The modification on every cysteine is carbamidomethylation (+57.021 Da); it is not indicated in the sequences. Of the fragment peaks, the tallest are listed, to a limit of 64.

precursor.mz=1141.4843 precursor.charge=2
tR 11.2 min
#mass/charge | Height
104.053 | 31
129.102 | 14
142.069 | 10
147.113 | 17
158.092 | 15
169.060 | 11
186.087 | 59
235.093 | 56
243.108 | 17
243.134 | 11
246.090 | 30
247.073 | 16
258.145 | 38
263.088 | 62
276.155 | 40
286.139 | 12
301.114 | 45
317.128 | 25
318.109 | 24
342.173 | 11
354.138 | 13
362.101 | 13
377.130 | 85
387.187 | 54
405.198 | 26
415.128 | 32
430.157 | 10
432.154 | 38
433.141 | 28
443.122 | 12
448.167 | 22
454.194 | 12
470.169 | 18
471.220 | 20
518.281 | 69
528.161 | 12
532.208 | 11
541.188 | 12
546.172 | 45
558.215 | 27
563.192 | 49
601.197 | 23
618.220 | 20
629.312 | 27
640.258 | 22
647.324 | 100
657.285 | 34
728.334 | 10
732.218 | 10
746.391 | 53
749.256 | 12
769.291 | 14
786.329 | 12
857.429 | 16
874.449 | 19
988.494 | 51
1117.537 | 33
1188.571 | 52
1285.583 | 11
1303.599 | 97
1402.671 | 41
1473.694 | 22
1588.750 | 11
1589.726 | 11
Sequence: MMNADMDAVDAENQVELEEK
Probability: 0.99
Molecular formula: C91H148N24O38S3
Calculated mass: 2280.9548 Da
Precursor mass error: -0.4 ppm
Matched intensity: 81%
Bonds covered: 17 of 19
Precursor neutral mass: 2280.954 Da
Peaks accounted for:
647.324  y5
1303.599  y11
377.130  b3
518.281  y4
263.088  b2
186.087  internal NA
235.093  a2
387.187  y3-H2O
746.391  y6
1188.571  y10
988.494  y8
563.192  b5
546.172  b5-NH3
301.114  internal NAD
1402.671  y12
276.155  y2
258.145  y2-H2O
432.154  internal MNAD
1117.537  y9
104.053  M immonium
246.090  internal MN
433.141  internal ADMD
629.312  y5-H2O
405.198  y3
317.128  internal MNA
318.109  internal ADM
1473.694  y13
448.167  b4
471.220  internal ENQV
874.449  y7
147.113  y1
243.108  internal NQ
857.429  y7-NH3
247.073  internal DM
158.092  internal NA-CO
129.102  y1-H2O
362.101  internal DMD
286.139  internal DAV
243.134  internal EL
1285.583  y11-H2O
430.157  b4-H2O

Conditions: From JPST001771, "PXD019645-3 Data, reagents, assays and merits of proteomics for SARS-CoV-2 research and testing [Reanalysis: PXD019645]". Sample details: material: cells. The protein sample was treated with trypsin for digestion. Recorded on Orbitrap Fusion Lumos.